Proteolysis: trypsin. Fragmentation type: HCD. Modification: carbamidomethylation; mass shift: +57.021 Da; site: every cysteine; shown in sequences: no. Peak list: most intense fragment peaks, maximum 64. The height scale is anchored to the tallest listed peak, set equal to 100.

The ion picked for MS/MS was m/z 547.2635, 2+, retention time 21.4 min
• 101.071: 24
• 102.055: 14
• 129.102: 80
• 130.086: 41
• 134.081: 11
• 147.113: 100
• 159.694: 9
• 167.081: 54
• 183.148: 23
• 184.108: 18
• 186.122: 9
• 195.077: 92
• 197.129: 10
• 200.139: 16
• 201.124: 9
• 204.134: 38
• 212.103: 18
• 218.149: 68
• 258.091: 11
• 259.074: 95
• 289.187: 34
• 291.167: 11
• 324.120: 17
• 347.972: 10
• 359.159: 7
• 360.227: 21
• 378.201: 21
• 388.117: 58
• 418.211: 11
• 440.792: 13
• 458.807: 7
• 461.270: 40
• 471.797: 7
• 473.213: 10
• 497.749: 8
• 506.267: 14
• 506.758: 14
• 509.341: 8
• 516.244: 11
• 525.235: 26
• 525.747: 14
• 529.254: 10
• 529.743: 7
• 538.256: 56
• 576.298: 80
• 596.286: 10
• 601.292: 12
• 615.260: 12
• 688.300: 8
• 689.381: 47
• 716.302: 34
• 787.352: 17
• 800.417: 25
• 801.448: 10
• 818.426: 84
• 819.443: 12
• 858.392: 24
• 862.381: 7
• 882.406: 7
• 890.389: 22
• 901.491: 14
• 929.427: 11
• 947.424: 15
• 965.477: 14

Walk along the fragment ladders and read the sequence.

The precursor at m/z 547.2635 with charge 2+ has a neutral mass of 1092.512 Da.

y series from the C-terminal end, starting value H2O + H+ (19.018):
y1 147.113: +128.095 = K
y2 218.149: +71.036 = A
y3 289.187: +71.038 = A
y4 360.227: +71.040 = A
y5 461.270: +101.043 = T
y6 576.298: +115.028 = D
y7 689.381: +113.083 = L/I
y8 818.426: +129.045 = E
End of the y ladder to MH+: 275.09 = a gap (could be M(+15.99) + Q, in either order)

Combined: <275.09>ELDTAAAK. These steps give only the mass of each gap. Each L may be isoleucine.

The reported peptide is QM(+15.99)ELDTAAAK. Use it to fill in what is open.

QM(+15.99) weighs 275.094, for the gap of 275.09.
Calculated mass 1092.512 Da; observed 1092.512 Da.

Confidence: almost certain
Assigned peaks: {"101.071": "a1", "102.055": "immonium E", "129.102": "y1-H2O", "130.086": "y1-NH3", "147.113": "y1", "200.139": "y2-H2O", "201.124": "y2-NH3", "212.103": "b2-CH4SO", "218.149": "y2", "258.091": "b2-H2O", "259.074": "b2-NH3", "289.187": "y3", "360.227": "y4", "388.117": "b3-NH3", "461.270": "y5", "538.256": "prec-H2O(2+)", "576.298": "y6", "689.381": "y7", "800.417": "y8-H2O", "818.426": "y8", "947.424": "b9"}